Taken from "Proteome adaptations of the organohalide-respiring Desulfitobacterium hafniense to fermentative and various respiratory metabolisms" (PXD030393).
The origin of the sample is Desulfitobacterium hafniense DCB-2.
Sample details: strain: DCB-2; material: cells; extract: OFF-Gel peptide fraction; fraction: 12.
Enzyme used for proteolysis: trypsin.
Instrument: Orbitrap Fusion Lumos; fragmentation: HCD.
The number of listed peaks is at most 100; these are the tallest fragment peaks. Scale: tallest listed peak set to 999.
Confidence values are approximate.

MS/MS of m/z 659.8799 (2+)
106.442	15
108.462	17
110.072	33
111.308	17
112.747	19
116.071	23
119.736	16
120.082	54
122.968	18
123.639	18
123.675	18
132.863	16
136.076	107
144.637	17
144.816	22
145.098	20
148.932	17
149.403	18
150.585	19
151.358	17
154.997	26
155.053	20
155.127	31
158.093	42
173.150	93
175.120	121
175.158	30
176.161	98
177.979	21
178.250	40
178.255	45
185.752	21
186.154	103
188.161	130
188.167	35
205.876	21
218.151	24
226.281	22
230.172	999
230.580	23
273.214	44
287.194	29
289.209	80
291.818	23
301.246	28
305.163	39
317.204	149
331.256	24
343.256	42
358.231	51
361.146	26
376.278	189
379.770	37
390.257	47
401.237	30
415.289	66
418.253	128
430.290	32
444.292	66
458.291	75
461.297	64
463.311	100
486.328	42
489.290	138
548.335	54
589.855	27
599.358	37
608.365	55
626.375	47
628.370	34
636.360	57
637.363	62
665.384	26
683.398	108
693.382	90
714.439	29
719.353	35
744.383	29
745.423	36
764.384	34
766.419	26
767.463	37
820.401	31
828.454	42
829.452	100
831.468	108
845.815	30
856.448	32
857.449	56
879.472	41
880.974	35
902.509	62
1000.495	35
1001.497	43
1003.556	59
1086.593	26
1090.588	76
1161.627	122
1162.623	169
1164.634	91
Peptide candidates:
#1 (tmt)-STAFGYSK(tmt) (high, 99%)
Modified residues: a TMT 6/10/11-plex tag on the N-terminus and a TMT 6/10/11-plex tag on K8
Formula: C55[13C]8H97N11[15N]2O17
Monoisotopic mass: 1317.7334 Da
Precursor mass error: +8.9 ppm
Matched intensity: 42%
Cleavages seen: 7 of 7
Source protein: Glycoside hydrolase family 18 (Dhaf_4489, B8FWJ2)
Protein positions: 593-600
Protein's organism: Desulfitobacterium hafniense
Observed mass: 1317.745 Da
Peptide ends: one end was not made by the enzyme
Order not fixed by the main ion series: none
Peak annotations: immonium F (120.082) | immonium Y (136.076) | intact tag (230.172) | a1 (289.209) | b1 (317.204) | y1 (376.278) | a2 (390.257) | b2 (418.253) | a3 (461.297) | y2 (463.311) | b3 (489.290) | y3-H2O (608.365) | y3 (626.375) | b4 (636.360) | y4-H2O (665.384) | y4 (683.398) | b5 (693.382) | a6 (828.454) | b6 (856.448)